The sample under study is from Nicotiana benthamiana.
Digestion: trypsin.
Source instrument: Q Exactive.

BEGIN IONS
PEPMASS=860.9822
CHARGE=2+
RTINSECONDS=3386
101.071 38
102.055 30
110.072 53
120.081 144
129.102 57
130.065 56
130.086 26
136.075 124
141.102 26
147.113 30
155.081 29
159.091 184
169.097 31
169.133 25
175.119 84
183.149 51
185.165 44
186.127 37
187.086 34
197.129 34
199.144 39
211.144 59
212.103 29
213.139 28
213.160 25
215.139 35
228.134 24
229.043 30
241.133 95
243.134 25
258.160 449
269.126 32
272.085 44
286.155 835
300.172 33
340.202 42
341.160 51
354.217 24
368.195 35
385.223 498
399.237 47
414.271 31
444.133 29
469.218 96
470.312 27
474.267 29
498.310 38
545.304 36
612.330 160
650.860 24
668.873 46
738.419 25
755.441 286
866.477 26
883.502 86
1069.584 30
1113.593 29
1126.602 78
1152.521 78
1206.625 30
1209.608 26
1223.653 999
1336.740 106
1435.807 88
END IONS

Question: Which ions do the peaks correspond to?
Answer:
immonium Q	101.07
immonium E	102.06
int(PG)	155.08
immonium W	159.09
y1	175.12
int(LP-CO)	183.15
int(VL-CO)	185.17
int(VV)	199.14
int(LP)	211.14
int(VL)	213.16
int(LE-CO)	215.14
int(LE)	243.13
a2	258.16
b2	286.16
int(PGW)	341.16
b3	385.22
y3-H2O	399.24
int(PGWQ)	469.22
a4	470.31
y4	474.27
b4	498.31
y5	545.30
y11++	612.33
y12++	668.87
y7-NH3	738.42
y7	755.44
y8-NH3	866.48
y8	883.50
y9	1069.58
y10	1126.60
y11-NH3	1206.63
y11	1223.65
y12	1336.74
y13	1435.81

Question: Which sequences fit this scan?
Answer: WVVLPGWQPIAGLER
How sure: 99%